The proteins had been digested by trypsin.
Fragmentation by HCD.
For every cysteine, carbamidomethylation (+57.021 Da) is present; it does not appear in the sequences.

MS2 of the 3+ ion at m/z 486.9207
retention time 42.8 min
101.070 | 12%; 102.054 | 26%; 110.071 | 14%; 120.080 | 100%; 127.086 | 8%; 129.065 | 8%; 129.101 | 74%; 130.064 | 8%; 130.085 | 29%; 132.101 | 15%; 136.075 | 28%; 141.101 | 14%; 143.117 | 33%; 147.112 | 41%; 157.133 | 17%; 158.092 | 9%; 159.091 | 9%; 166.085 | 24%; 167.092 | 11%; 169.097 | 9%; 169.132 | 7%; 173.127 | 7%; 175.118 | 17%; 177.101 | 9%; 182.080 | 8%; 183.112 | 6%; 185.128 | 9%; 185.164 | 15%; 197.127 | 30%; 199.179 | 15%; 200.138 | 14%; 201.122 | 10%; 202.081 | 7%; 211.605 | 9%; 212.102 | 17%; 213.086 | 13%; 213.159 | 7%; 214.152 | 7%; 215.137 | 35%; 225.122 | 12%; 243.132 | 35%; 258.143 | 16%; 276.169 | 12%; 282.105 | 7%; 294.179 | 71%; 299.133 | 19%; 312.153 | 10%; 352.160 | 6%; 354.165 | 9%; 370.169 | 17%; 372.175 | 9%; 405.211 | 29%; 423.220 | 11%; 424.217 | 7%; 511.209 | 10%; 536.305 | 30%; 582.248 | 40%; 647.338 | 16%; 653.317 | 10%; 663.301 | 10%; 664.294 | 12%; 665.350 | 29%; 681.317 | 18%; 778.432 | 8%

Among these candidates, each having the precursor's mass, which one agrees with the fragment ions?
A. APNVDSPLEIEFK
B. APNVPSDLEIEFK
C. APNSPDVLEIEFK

C

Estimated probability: 99%
Assignments:
147.112,y1
294.179,y2
423.220,y3
536.305,y4
665.350,y5
778.432,y6
169.097,b2
370.169,b4
582.248,b6
681.317,b7
129.101,y1-H2O
130.085,y1-NH3
276.169,y2-H2O
405.211,y3-H2O
647.338,y5-H2O
352.160,b4-H2O
663.301,b7-H2O
664.294,b7-NH3
141.101,a2
653.317,a7
185.164,int VL-CO
202.081,int NS
212.102,int PN
213.086,int PD
213.159,int VL
215.137,int LE-CO
225.122,int LE-H2O
243.132,int LE
299.133,int PNS
312.153,int PDV
354.165,int EIE-H2O
372.175,int EIE
511.209,int PNSPD
102.054,imm(E)
120.080,imm(F)